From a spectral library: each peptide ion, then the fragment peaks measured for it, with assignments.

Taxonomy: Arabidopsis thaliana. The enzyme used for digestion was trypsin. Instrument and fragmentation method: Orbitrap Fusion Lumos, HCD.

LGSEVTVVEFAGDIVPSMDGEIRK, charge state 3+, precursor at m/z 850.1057
159.091/43,169.133/75,171.112/65 [b2],173.127/44,178.343/168,178.362/78,
187.070/59,187.143/40,197.127/105,201.122/89,215.138/103,217.080/39,
217.136/176,229.117/67,242.149/52,244.092/46 [int(AGD)],244.164/40,245.130/203,
256.092/41,258.144/56 [b3],270.180/36,276.133/45 [int(FAG)],277.118/51,286.139/108 [int(GDI)],
300.154/38 [int(GEI)],310.176/40,310.212/66 [int(IVP)],343.195/45,358.214/43,369.176/81 [b4-18],
373.173/59 [int(GSEV)],387.182/55 [b4],391.160/75 [int(FAGD)],416.297/73 [y3],420.222/52,429.233/50 [int(EVTV)],
431.158/37 [int(PSMD)],441.250/193,458.261/54,459.261/111,465.280/43,468.242/41 [y8(2+)],
482.307/223,502.198/41,516.761/151 [y9(2+)],520.210/53,554.336/78,555.280/52,
569.297/70 [b6-18],587.314/55 [b6],602.361/188 [y5],619.279/49,625.302/36,668.360/63 [b7-18],
682.417/45,686.366/71 [b7],704.365/38,717.383/43 [y6],718.347/42,732.365/35,
752.897/58,801.419/558,841.511/62,848.432/63 [y7],898.457/40,902.512/41,
904.422/138,914.483/43 [b9],932.477/75,935.459/88 [y8],981.489/39 [y18(2+)],982.490/63,
999.563/773,1009.507/70,1014.502/41 [y9-18],1015.491/47 [y9-17],1032.515/999 [y9],1052.498/66,
1053.518/41,1080.547/56,1081.531/43,1110.598/70,1127.620/207,1131.584/181 [y10],
1147.576/113,1181.542/47,1182.549/48,1240.708/70,1244.660/80 [y11],1260.659/56,
1294.626/41,1304.642/48 [b13],1341.754/119,1359.695/42 [y12],1407.727/50,1416.718/121 [y13],
1455.829/35,1487.757/92 [y14],1504.778/218,1634.799/45 [y15]
Confidence in the match: 99%

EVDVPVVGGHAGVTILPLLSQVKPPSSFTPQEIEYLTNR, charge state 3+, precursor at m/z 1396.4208
169.133/61,175.118/46 [y1],178.353/81,183.112/38,183.149/57,187.107/43,
197.128/100,201.123/62 [a2],211.107/68 [b2-18],211.144/104,216.098/76,228.170/66,
229.118/44 [b2],296.197/90 [int(VPV)],315.167/61 [int(SQV)],324.228/107 [int(ILP)],326.135/275 [b3-18],344.145/353 [b3],
393.250/58,397.209/74,411.261/40 [int(PLLS)],415.219/114 [a4],443.214/132 [b4],479.238/49,
519.304/39,521.309/44,539.320/101 [int(PLLSQ)],540.267/63 [b5],547.300/75 [int(PVVGGH)],617.295/41 [int(PPSSFT)],
618.334/71,638.388/102 [int(PLLSQV)],639.341/64 [b6],666.360/115 [y5],675.359/61,693.377/40,
766.485/73,772.935/47,774.428/83,795.406/55 [y6],806.459/75,818.395/41,
836.404/54,875.480/48,905.522/50,908.487/72 [y7],931.472/67,939.969/556 [y16(2+)],
940.470/829 [y16(2+) iso1],988.558/80,989.530/103,1004.018/119 [y17(2+)],1004.519/195 [y17(2+) iso1],1060.543/80 [b11],
1101.645/207,1117.566/50 [b12],1200.705/39,1216.641/73 [b13],1217.648/77 [y21(2+)],1249.353/193,
1262.641/210 [y10],1282.368/44,1311.777/39,1312.780/48,1313.737/39,1317.696/43 [b14],
1322.706/49 [y23(2+)],1323.209/148 [y23(2+) iso1],1363.689/71 [y11],1379.750/74,1412.759/47,1413.760/51,
1425.860/40,1430.769/72 [b15],1431.771/87 [b15 iso1],1486.817/76,1510.760/39 [y12],1511.795/45,
1525.848/53 [b16-18],1526.850/58 [y27-18(2+)],1543.855/219 [b16],1544.855/266 [b16 iso1],1564.862/112,1598.798/40,
1600.381/113,1668.911/54,1684.824/38 [y14],1685.822/51 [y14 iso1],1697.415/39,1725.927/149,
1740.029/39,1775.453/53,1781.877/105 [y15],1782.878/135 [y15 iso1],1861.914/72 [y16-17],1867.104/55,
1868.109/77,1873.519/136,1878.933/710 [y16],1879.934/999 [y16 iso1]
Confidence in the match: 99%

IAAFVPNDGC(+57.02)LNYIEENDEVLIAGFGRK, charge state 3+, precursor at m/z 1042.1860
157.133/156 [a2],175.119/132,178.348/342,185.128/574 [b2],191.118/165,211.144/115,
212.103/103,219.113/235,219.149/150,245.129/113,247.145/111,256.166/892 [b3],
272.176/113,284.197/99,290.151/564 [int(AAF)],310.213/144,318.182/171 [y6(2+)],327.131/171 [int(PND)],
332.197/80,355.234/89 [int(LIAG)],358.213/76,360.233/185 [y3],361.225/249,375.240/492 [a4],
384.154/114 [int(PNDG)],389.220/493 [int(AAFV)],403.235/340 [b4],429.274/135,431.268/146 [y8(2+)],436.233/175,
457.282/77,474.309/161 [a5],502.304/105 [b5],507.273/311,543.315/98,544.184/150 [int(PNDGC(+57.02))],
564.329/362 [y5],620.355/179,629.276/128,630.402/193,635.367/652 [y6],657.270/195 [int(PNDGC(+57.02)L)],
733.438/183,748.453/347 [y7],754.290/150,761.419/125,771.316/274,832.506/89,
861.538/339 [y8],875.427/81,891.927/162,892.432/410,893.454/96,906.391/90,
917.354/141,934.384/253,960.604/172 [y9],961.577/144,962.564/84,977.491/83,
1030.443/80,1047.467/115,1076.580/84,1089.645/229 [y10],1149.077/90 [y20(2+)],1149.575/212 [y20(2+) iso1],
1163.578/261,1176.534/76,1177.513/86,1190.620/90,1204.679/120 [y11],1251.665/84,
1262.643/86,1264.629/86,1298.642/92,1303.629/189 [y23-17(2+)],1312.138/540 [y23(2+)],1312.640/999 [y23(2+) iso1],
1318.714/174 [y12],1319.685/233,1322.684/85,1361.691/83 [y24(2+)],1362.686/101,1363.709/141,
1383.700/82,1427.710/85,1430.729/80 [y13-17],1447.761/198 [y13],1448.734/335,1464.749/110,
1558.805/81 [y14-18],1559.787/80 [y14-17],1561.787/113,1576.814/470 [y14],1689.894/263 [y15],1691.881/96,
1783.840/126,1852.964/125 [y16],1967.001/128 [y17],1968.022/176
Confidence in the match: 99%

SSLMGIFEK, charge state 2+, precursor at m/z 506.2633
102.055/96 [imm E],104.053/59 [imm M],110.071/43,120.081/245 [imm F],129.066/106,129.102/177 [y1-18],
130.086/69 [y1-17],136.076/177,141.103/25,143.118/22 [int(GI-28)],147.076/371 [a2],147.113/174 [y1],
157.061/46 [b2-18],157.133/23,159.092/35,169.097/22,169.134/106,171.113/29 [int(GI)],
173.128/222 [int(SL-28)],175.071/336 [b2],175.119/154,177.102/55,178.347/74,183.113/22 [int(SL-18)],
185.165/53,186.124/28,187.144/24,199.107/27,199.180/31,201.124/362 [int(SL)],
217.137/179 [int(LM-28)],227.103/22,229.118/122,240.135/55,242.150/56,245.132/55 [int(LM)],
249.124/108 [int(FE-28)],249.160/145,258.145/126 [y2-18],270.145/541 [b3-18],272.173/22,276.156/168 [y2],
277.119/132 [int(FE)],277.156/75,288.156/187 [b3],298.140/34,302.153/116 [int(LMG)],318.181/63 [int(GIF)],
324.170/23,329.193/77,343.198/31,356.147/26,369.178/22,381.208/24,
391.196/60,418.209/30,419.230/38 [y7(2+)],419.993/28,421.226/28,423.224/353 [y3],
442.278/79,447.224/49 [int(GIFE)],488.260/59,489.246/117,497.254/25 [precursor-18(2+)],497.764/26,
522.243/56,536.306/75 [y4],550.273/29,555.362/65,571.304/102,574.311/29,
578.265/38,593.330/917 [y5],621.352/23,621.773/22,626.399/100,635.326/60,
651.795/35,660.348/23,663.357/24,673.372/30,681.378/26,690.359/35,
697.435/82,706.365/29 [y6-18],724.370/999 [y6],783.401/32,784.463/314,785.479/35,
802.407/30,810.423/31,837.454/428 [y7],897.428/25,906.477/26 [y8-18],915.503/49,
924.485/78 [y8],1003.535/45,1004.539/47,1010.548/23
Confidence in the match: 99%